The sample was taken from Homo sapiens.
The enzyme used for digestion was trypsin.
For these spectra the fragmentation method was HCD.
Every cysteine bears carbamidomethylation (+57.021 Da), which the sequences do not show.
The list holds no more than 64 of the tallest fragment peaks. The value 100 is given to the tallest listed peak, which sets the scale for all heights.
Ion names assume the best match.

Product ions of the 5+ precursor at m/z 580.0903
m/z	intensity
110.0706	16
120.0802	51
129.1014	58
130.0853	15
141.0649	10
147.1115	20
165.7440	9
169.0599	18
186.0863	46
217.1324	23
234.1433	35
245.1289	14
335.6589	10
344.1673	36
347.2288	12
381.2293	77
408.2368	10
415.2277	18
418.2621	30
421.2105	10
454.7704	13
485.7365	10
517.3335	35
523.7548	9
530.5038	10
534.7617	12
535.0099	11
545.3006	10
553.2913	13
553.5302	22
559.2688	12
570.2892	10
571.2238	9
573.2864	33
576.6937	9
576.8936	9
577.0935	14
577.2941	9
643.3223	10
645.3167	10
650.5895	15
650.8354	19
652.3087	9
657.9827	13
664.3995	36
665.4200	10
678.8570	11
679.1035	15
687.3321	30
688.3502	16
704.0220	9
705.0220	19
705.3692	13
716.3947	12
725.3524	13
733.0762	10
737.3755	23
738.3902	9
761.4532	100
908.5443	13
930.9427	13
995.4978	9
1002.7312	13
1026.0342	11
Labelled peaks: 761.4532 is y7+; 381.2293 is y7++; 129.1014 is y1-H2O+; 120.0802 is F immonium; 186.0863 is b2+; 664.3995 is y6+; 344.1673 is b6++; 517.3335 is y5+; 234.1433 is y2+; 573.2864 is b5+; 418.2621 is y4+; 687.3321 is b6+; 217.1324 is internal FP-CO; 737.3755 is y19+++; 147.1115 is y1+; 705.0220 is y18+++; 169.0599 is b2-NH3+; 110.0706 is H immonium; 130.0853 is y1-NH3+; 245.1289 is internal FP; 577.0935 is prec-NH3^5 13C2; 454.7704 is y8++; 705.3692 is y12-H2O++; 347.2288 is y3+; 335.6589 is b6-NH3++; 421.2105 is b8++; 576.8936 is prec-NH3^5 13C; 576.6937 is prec-NH3^5; 577.2941 is prec-NH3^5 13C3
Possible sequences:
* GQLHHNPGEETRLEM[Oxidation]DKFPFVALSK: 0.99
Modified residues: oxidation on M15 | Error: -6.4 ppm | Taxon: Homo sapiens | Residues whose order the peaks leave open: G1-Q2, L3-H5, E9-K17